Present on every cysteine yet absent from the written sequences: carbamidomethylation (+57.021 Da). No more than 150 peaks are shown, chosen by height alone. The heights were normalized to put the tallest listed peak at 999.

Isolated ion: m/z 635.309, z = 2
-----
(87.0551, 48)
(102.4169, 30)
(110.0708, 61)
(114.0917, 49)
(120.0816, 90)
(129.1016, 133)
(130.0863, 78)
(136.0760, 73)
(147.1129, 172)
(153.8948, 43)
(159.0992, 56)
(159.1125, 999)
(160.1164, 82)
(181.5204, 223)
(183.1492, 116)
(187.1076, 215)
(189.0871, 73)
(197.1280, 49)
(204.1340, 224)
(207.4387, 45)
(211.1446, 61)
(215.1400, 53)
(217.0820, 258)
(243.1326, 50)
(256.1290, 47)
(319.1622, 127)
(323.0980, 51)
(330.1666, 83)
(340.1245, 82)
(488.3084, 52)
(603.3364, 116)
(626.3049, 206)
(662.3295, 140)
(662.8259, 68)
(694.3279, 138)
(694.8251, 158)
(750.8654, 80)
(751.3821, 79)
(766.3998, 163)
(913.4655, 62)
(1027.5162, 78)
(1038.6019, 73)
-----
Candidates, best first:
#1 QNNFYDELVK (confident)
Elemental formula: C57H84N14O19
Theoretical neutral mass: 1268.6037 Da
Explained intensity: 27%
Cleavages seen: 6 of 9
Protein: RNA helicase (TGME49_298020, S8GUE5)
Neutral mass: 1268.603 Da
Peak labels: 147.1129 is y(1); 488.3084 is y(4); 603.3364 is y(5); 766.3998 is y(6); 913.4655 is y(7); 1027.5162 is y(8); 129.1016 is y(1)-H2O; 130.0863 is y(1)-NH3; 340.1245 is b(3)-NH3; 626.3049 is parent-H2O++; 87.0551 is imm N; 120.0816 is imm F; 136.0760 is imm Y

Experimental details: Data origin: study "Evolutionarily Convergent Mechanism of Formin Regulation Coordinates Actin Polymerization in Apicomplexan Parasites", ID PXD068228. Sampled organism(s): Toxoplasma gondii ME49. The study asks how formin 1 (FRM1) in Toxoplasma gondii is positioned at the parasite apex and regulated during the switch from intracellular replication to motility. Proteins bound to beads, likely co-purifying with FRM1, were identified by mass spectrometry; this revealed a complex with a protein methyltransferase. Experimental condition: strain: ME49; extract: in-gel tryptic digest. Digestion protease: trypsin. Instrument of acquisition: Orbitrap Eclipse.